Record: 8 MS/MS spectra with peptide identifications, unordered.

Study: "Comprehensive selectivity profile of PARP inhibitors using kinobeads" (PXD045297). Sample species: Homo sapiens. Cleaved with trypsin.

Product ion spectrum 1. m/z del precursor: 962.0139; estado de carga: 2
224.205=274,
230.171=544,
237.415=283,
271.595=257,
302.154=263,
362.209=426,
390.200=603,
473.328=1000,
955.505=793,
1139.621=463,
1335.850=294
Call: [TMT6plex]-C[Carbamidomethyl]PPVTPSPPC[Carbamidomethyl]QPK[TMT6plex] (probable)
Calculated mass: 1922.0160 Da | Backbone bonds with an ion: 4 of 12 | Neutral mass: 1922.013 Da
Marked peaks: y(2) at 473.328 | y(6) at 955.505 | b(1) at 390.200 | whole tag at 230.171 | y(8) at 1139.621 | a(1) at 362.209

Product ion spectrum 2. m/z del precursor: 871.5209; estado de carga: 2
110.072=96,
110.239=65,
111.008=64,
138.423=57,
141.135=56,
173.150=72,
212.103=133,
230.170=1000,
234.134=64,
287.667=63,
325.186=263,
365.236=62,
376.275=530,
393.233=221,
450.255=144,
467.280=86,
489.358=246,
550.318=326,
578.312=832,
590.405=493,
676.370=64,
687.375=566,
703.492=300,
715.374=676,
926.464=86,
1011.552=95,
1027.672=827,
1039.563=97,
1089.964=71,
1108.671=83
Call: [TMT6plex]-YGQHPNIITLK[TMT6plex] (confident)
Calculated mass: 1741.0292 Da | Backbone bonds with an ion: 9 of 10 | Neutral mass: 1741.027 Da
Marked peaks: whole tag at 230.170 | b(3) at 578.312 | y(7) at 1027.672 | b(4) at 715.374 | a(4) at 687.375 | y(1) at 376.275 | y(3) at 590.405 | a(3) at 550.318 | y(4) at 703.492 | int. PNI at 325.186 | y(2) at 489.358 | b(1) at 393.233 | b(2) at 450.255 | int. PN at 212.103 | imm H at 110.072 | b(6) at 926.464 | a(1) at 365.236

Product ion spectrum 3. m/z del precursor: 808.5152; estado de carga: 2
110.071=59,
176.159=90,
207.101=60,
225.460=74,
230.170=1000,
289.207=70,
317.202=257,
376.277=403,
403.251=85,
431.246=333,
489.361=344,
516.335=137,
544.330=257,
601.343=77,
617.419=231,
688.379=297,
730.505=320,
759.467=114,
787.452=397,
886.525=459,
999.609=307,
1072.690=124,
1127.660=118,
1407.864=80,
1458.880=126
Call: [TMT6plex]-SNLGSVVLQLK[TMT6plex] (probable)
Calculated mass: 1615.0074 Da | Backbone bonds with an ion: 10 of 10 | Taxon: Homo sapiens | Neutral mass: 1615.016 Da
Marked peaks: whole tag at 230.170 | b(7) at 886.525 | y(1) at 376.277 | b(6) at 787.452 | y(2) at 489.361 | b(2) at 431.246 | y(4) at 730.505 | b(8) at 999.609 | b(5) at 688.379 | b(1) at 317.202 | b(3) at 544.330 | y(3) at 617.419 | a(3) at 516.335 | y(8) at 1072.690 | b(9) at 1127.660 | a(2) at 403.251 | b(4) at 601.343 | a(1) at 289.207

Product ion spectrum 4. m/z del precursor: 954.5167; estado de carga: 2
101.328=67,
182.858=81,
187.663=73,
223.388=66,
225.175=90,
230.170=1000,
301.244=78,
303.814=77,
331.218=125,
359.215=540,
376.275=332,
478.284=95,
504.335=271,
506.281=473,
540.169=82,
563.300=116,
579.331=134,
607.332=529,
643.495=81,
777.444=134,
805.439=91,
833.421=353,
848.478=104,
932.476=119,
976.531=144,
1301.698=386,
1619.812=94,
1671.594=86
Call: [TMT6plex]-EFTPEVQASWQK[TMT6plex] (confident)
Calculated mass: 1907.0195 Da | Backbone bonds with an ion: 9 of 11 | Neutral mass: 1907.019 Da
Marked peaks: whole tag at 230.170 | b(1) at 359.215 | b(3) at 607.332 | b(2) at 506.281 | y(9) at 1301.698 | b(5) at 833.421 | y(1) at 376.275 | y(2) at 504.335 | y(6) at 976.531 | a(3) at 579.331 | y(4) at 777.444 | a(1) at 331.218 | b(6) at 932.476 | y(5) at 848.478 | a(2) at 478.284

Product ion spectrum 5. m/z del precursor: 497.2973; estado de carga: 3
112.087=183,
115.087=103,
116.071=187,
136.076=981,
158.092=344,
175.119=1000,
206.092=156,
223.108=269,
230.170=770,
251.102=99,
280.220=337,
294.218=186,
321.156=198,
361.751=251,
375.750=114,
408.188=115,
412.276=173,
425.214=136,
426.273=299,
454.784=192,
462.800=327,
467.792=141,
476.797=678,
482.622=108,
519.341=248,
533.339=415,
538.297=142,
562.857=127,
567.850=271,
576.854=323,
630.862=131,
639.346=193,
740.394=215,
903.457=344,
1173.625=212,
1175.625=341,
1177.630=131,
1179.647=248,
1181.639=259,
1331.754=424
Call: [TMT6plex]-K[TMT6plex]YTTLSYR (confident)
Calculated mass: 1488.8706 Da | Backbone bonds with an ion: 7 of 7 | Neutral mass: 1488.870 Da
Marked peaks: y(1) at 175.119 | imm Y at 136.076 | whole tag at 230.170 | b(4)++ at 476.797 | b(5)++ at 533.339 | y(1)-NH3 at 158.092 | y(7) at 903.457 | b(6)++ at 576.854 | b(3)++ at 426.273 | b(6)-H2O++ at 567.850 | int. SY-CO at 223.108 | y(6) at 740.394 | y(2)-NH3 at 321.156 | y(5) at 639.346 | b(1)++ at 294.218 | imm R-NH3 at 112.087 | y(4) at 538.297 | b(4)-H2O++ at 467.792 | y(3) at 425.214 | y(3)-NH3 at 408.188 | b(2)++ at 375.750 | int. SY at 251.102

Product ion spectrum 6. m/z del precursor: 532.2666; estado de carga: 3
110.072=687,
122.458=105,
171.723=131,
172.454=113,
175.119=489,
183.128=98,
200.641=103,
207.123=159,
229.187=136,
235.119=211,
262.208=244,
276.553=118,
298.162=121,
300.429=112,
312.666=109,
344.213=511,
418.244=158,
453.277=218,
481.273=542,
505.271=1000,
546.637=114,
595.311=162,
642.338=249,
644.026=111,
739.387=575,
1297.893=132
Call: [TMT6plex]-NHNSSSPHSGVSR (confident)
Calculated mass: 1593.7811 Da | Backbone bonds with an ion: 8 of 12 | Taxon: Homo sapiens | Neutral mass: 1593.778 Da
Marked peaks: y(5) at 505.271 | imm H at 110.072 | y(7) at 739.387 | b(2) at 481.273 | b(1) at 344.213 | y(1) at 175.119 | y(6) at 642.338 | a(2) at 453.277 | int. PH at 235.119 | b(3) at 595.311 | int. PH-CO at 207.123 | y(4) at 418.244 | b(3)++ at 298.162 | y(6)-H2O++ at 312.666

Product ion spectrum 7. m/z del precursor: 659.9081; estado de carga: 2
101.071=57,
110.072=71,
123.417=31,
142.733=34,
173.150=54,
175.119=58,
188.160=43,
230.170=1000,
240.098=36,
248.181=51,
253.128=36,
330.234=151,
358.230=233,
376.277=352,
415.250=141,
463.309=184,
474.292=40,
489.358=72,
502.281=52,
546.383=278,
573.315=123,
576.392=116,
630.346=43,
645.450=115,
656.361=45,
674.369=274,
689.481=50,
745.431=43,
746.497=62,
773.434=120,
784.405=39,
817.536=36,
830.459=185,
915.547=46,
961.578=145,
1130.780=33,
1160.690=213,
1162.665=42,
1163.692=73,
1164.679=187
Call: [TMT6plex]-QGSATVGLK[TMT6plex] (confident)
Calculated mass: 1317.8022 Da | Backbone bonds with an ion: 8 of 8 | Taxon: Homo sapiens | Neutral mass: 1317.802 Da
Marked peaks: whole tag at 230.170 | y(1) at 376.277 | y(3) at 546.383 | b(5) at 674.369 | b(1) at 358.230 | b(7) at 830.459 | a(1) at 330.234 | y(8) at 961.578 | b(2) at 415.250 | b(4) at 573.315 | b(6) at 773.434 | y(4) at 645.450 | y(2) at 489.358 | y(5) at 746.497 | imm Q at 101.071 | b(3) at 502.281 | b(5)-H2O at 656.361 | a(3) at 474.292 | y(6) at 817.536

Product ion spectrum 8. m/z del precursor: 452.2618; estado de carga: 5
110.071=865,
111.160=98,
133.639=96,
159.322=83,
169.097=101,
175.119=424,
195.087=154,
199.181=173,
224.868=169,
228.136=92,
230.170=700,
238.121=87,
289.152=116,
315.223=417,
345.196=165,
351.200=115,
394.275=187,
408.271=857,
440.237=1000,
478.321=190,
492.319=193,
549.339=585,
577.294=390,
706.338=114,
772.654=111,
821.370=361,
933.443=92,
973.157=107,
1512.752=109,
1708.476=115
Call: [TMT6plex]-DLK[TMT6plex]PANILLDEHGHAR (confident)
Calculated mass: 2256.2744 Da | Backbone bonds with an ion: 9 of 15 | Taxon: Homo sapiens | Neutral mass: 2256.273 Da
Marked peaks: y(4) at 440.237 | imm H at 110.071 | b(3)++ at 408.271 | whole tag at 230.170 | b(6)++ at 549.339 | y(1) at 175.119 | y(5) at 577.294 | y(7) at 821.370 | b(5)++ at 492.319 | b(1) at 345.196 | int. HG at 195.087 | y(5)++ at 289.152 | y(6) at 706.338 | int. PA at 169.097 | int. NI at 228.136